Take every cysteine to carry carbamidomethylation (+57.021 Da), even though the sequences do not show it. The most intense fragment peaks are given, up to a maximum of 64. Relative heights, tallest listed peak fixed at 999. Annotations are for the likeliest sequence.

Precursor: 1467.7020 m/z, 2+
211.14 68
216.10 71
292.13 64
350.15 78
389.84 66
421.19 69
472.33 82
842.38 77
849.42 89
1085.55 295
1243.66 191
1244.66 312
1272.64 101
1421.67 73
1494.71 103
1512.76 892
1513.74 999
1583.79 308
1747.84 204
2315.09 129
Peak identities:
472.33	y4
1085.55	y11
1512.76	y15
1583.79	y16 +A
350.15	b2 +YW
421.19	b3 +A
1421.67	b13
1494.71	y15-H2O
Best candidate: YWAAQGGPVEQYAPGSWGPASADDLLAR picked at isotope +1 (prob. 45%) or YWAAEGGPVEQYAPGSWGPASADDLLAR (prob. 10%)
More than one peptide fits the precursor and some of the fragments.

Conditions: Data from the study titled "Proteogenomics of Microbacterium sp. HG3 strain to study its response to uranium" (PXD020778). Organism: Microbacterium sp. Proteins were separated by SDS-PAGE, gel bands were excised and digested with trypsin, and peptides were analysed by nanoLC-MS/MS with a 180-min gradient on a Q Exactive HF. The digestion used trypsin. Analysis was carried out on Q Exactive HF.